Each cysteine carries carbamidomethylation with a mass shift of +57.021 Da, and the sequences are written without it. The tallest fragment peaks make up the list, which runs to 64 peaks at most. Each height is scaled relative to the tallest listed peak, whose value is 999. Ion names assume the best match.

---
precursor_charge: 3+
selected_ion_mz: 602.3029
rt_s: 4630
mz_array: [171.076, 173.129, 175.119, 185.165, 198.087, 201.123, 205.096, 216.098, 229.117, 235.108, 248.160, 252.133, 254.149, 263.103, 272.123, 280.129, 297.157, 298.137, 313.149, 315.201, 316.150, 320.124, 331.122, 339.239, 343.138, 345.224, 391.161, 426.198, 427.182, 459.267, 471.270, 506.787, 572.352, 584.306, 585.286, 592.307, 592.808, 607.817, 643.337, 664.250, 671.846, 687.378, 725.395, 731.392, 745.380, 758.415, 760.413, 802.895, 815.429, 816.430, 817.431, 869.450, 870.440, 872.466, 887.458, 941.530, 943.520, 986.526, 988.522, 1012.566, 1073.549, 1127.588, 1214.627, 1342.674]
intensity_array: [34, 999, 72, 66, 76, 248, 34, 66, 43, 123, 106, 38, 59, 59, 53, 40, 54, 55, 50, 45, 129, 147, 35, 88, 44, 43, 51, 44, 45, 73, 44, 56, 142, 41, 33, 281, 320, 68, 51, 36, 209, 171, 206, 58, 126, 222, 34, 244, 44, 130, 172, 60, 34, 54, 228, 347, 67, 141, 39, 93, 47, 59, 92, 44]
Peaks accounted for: 248.160 (y2 +TK), 731.392 (y6), 941.530 (y8 +PL), 471.270 (y8^2), 1012.566 (y9 +A), 506.787 (y9^2), 1127.588 (y10 +D), 1214.627 (y11 +S), 607.817 (y11^2), 643.337 (y12^2 +A), 1342.674 (y13 +G), 671.846 (y13^2), 745.380 (y14^2 +F), 802.895 (y15^2 +D), 201.123 (b2 +TV), 316.150 (b3 +D), 585.286 (y5-18), 298.137 (b3-18), 173.129 (a2), 198.087 (int(GAS-18)), 205.096 (int(FG)), 216.098 (int(GAS)), 235.108 (int(DF-28)), 263.103 (int(DF)), 320.124 (int(DFG)), 331.122 (int(GASD)), 339.239 (int(PLK)), 391.161 (int(DFGA))
Hits:
#1 TVDFGASDAPLKPEETK (99%)
Modified residues: none
Chemical formula: C79H125N19O29
Monoisotopic mass: 1803.8891 Da
Precursor error: -1.2 ppm
Share of listed intensity explained: 53%
Bonds covered: 10 of 16
Protein match: Phosphate-binding protein (pstS, O67815)
Protein's organism: Aquifex aeolicus
Measured neutral mass: 1803.887 Da
Order not fixed by the main ion series: T1-V2, P10-L11, K12-E15, T16-K17

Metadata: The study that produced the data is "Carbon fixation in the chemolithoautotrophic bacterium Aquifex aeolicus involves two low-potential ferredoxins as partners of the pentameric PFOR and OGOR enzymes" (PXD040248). Biological source: Aquifex aeolicus. Conditions of this sample: strain: VF5; material: cells; medium: SME mineral medium with thiosulfate under H2/CO2; time: late exponential phase; extract: total protein extract (5% SDS), S-Trap digestion. Enzyme: trypsin. Instrument: Q Exactive (fragmentation by HCD).